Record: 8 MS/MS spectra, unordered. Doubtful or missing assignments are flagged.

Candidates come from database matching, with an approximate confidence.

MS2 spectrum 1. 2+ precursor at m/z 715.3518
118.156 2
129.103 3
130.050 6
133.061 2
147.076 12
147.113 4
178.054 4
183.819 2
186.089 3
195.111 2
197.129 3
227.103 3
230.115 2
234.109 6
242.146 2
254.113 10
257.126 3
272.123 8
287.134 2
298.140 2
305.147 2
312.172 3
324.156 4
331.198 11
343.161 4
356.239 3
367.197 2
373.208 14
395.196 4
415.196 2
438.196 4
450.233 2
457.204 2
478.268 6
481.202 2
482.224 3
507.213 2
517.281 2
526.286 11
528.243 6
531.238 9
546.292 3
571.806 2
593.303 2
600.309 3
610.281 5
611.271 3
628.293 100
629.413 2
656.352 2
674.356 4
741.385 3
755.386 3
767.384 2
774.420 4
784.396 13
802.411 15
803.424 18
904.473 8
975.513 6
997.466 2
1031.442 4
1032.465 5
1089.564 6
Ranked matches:
- QGAPTSFLPPEASQ (prob. 99%)
PTMs: none
Elemental formula: C63H96N16O22
Mass error: +0.4 ppm
Fragment assignments: 130.050 y1-17, 147.076 y1, 186.089 b2, 227.103 internal PE, 234.109 y2, 257.126 b3, 287.134 y3-18, 298.140 internal PEA, 305.147 y3, 324.156 internal PPE, 395.196 internal PPEA, 438.196 b5-17, 482.224 internal PPEAS, 531.238 y5, 546.292 internal PTSFL, 610.281 y6-18, 611.271 y6-17, 628.293 y6, 741.385 y7, 774.420 a8, 784.396 b8-18, 802.411 b8

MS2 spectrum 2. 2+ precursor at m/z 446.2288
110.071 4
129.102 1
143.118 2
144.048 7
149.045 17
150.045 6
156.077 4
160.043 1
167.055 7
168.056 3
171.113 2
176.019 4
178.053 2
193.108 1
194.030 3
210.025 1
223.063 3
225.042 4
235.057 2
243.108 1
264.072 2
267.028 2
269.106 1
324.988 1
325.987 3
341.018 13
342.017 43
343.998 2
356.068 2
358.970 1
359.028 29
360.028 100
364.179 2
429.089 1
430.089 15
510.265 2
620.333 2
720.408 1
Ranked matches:
- HMLPGLSH (prob. 55%)
- something unlisted (prob. 45%)
Fragment assignments: 110.071 immonium H, 156.077 y1, 243.108 y2, 269.106 b2, 364.179 b3-18, 510.265 y5

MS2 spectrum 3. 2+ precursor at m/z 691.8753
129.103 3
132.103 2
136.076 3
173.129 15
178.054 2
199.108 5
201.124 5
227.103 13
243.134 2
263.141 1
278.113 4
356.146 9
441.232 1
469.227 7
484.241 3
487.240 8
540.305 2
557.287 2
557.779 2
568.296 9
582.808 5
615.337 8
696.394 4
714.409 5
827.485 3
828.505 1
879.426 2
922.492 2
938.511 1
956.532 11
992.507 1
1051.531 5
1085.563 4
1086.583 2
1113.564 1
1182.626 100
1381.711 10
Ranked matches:
- TVPEELVKPEEL (prob. 99%)
PTMs: none
Elemental formula: C62H103N13O22
Mass error: +1.4 ppm
Fragment assignments: 132.103 y1, 173.129 a2, 199.108 internal PE-28, 201.124 b2, 227.103 internal PE, 243.134 y2-18, 356.146 internal PEE, 469.227 y4-18, 484.241 internal KPEE, 487.240 y4, 568.296 internal PEELV, 582.808 y10-18^2+, 615.337 y5, 696.394 y6-18, 714.409 y6, 827.485 y7, 938.511 y8-18, 956.532 y8, 1085.563 y9, 1182.626 y10

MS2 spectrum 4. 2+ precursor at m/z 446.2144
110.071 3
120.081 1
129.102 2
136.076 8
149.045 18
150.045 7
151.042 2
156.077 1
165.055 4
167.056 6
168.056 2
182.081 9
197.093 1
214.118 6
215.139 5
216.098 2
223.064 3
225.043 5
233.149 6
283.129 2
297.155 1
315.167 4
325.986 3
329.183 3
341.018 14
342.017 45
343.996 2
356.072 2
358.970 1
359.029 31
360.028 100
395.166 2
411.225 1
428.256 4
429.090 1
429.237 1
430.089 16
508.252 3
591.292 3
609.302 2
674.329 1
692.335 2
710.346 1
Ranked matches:
- GAEHITTY (prob. 80%)
- something unlisted (prob. 20%)
Fragment assignments: 110.071 immonium H, 136.076 immonium Y, 182.081 y1, 283.129 y2, 395.166 b4, 508.252 b5, 591.292 b6-18, 609.302 b6, 692.335 b7-18, 710.346 b7

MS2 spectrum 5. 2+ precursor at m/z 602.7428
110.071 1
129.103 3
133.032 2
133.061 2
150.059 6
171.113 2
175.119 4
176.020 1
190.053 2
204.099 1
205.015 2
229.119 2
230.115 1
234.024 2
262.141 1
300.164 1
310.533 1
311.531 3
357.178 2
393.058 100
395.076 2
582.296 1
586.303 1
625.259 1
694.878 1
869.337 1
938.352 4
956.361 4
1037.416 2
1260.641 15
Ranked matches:
- SEEAHAEDSVM (prob. 90%)
PTMs: none
Elemental formula: C47H73N13O22S
Mass error: -0.3 ppm
Fragment assignments: 110.071 immonium H, 150.059 y1, 625.259 b6, 869.337 b8, 938.352 b9-18, 956.361 b9, 1037.416 b10-18

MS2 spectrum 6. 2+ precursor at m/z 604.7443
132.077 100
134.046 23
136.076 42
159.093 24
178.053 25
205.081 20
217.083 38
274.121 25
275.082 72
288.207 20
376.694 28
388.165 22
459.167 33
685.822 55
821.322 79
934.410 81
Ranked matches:
- NC[+57.0215]LTNFHGMD (prob. 85%)
- something unlisted (prob. 15%)
PTMs: carbamidomethylation on C2
Elemental formula: C49H73N15O17S2
Mass error: -0.8 ppm
Fragment assignments: 134.046 y1, 274.121 internal C[+57.0215]L, 275.082 b2, 388.165 b3, 459.167 y4, 821.322 y7, 934.410 y8

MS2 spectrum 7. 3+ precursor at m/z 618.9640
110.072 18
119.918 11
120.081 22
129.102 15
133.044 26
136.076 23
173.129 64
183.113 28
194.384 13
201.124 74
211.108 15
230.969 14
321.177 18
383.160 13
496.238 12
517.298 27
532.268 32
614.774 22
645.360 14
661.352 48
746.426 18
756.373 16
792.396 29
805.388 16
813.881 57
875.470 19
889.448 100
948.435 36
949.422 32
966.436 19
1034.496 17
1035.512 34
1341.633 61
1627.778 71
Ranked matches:
- EVDGLLTSEPMGSPVSSK + a sodium ion in place of a proton (+21.982 Da) (site open) (prob. 90%)
Fragment assignments: 129.102 y1-18, 201.124 a2, 211.108 b2-18, 321.177 y3, 383.160 b4-18, 496.238 b5-18, 517.298 y5, 614.774 y12^2+, 661.352 y7, 756.373 y15^2+, 792.396 y8, 813.881 y16^2+, 889.448 y9, 948.435 b9-18, 966.436 b9, 1341.633 y13

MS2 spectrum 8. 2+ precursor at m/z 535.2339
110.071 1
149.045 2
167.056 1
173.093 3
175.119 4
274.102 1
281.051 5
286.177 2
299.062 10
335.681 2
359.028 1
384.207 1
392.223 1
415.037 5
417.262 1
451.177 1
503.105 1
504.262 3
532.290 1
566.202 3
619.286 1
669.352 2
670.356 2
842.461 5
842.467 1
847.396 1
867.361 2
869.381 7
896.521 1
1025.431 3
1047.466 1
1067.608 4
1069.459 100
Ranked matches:
- AELDDTPMR with a sodium ion in place of a proton (+21.982 Da) (unlocalised) (prob. 40%)
- something unlisted (prob. 60%)
Fragment assignments: 173.093 a2, 175.119 y1, 286.177 a3, 451.177 b4, 504.262 y4, 566.202 b5, 619.286 y5, 869.381 y7, 1069.459 precursor

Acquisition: The biological source of the sample is Homo sapiens. Digest: trypsin. The data come from LTQ Orbitrap Elite. The peak lists were processed by MaxQuant, which moves fragments of known charge to their 1+ m/z.